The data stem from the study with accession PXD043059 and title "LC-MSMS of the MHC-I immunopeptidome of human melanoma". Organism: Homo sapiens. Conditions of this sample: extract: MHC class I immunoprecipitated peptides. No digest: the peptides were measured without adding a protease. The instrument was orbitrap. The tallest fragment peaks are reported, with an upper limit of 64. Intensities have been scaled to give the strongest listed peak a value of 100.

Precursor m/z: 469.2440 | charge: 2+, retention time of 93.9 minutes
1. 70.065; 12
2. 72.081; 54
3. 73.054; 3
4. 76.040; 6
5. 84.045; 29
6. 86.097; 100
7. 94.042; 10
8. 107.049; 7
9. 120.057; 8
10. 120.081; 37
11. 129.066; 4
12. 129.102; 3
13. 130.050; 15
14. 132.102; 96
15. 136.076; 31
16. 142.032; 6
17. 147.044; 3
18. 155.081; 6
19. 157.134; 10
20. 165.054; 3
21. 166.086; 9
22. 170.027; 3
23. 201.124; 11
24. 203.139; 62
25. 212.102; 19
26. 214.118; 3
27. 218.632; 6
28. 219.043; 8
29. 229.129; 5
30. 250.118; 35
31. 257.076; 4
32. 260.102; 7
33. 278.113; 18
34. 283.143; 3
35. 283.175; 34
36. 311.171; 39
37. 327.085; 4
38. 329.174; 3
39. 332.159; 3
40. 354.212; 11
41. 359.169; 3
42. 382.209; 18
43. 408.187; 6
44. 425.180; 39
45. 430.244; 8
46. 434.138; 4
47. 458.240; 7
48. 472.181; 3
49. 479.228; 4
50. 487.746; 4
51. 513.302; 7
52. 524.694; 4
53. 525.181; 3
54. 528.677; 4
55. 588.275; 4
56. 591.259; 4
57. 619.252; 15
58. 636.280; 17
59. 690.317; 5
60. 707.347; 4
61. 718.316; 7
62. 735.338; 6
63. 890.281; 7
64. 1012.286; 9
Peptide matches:
* NYFPGGVAL | 0.98
PTMs: none | Chemical formula: C45H64N10O12 | Matched intensity: 69% | Backbone bonds with an ion: 5 of 8 | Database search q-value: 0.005 | Protein: Protein phosphatase Slingshot homolog 1 (SSH1, Q8WYL5) | Protein positions: 196-204 | Protein's organism: Homo sapiens | Observed mass: 936.473 Da
Fragment ions: 70.065 -> imm P | 72.081 -> imm V | 86.097 -> imm L/I | 120.081 -> imm F | 132.102 -> y1 | 136.076 -> imm Y | 155.081 -> int PG | 203.139 -> y2 | 212.102 -> int PGG | 214.118 -> int GGV | 250.118 -> a2 | 260.102 -> b2-H2O | 278.113 -> b2 | 311.171 -> int PGGV | 359.169 -> int FPGG | 382.209 -> int PGGVA | 425.180 -> b3 | 513.302 -> y6 | 619.252 -> b6-NH3 | 636.280 -> b6 | 707.347 -> a7 | 718.316 -> b7-NH3 | 735.338 -> b7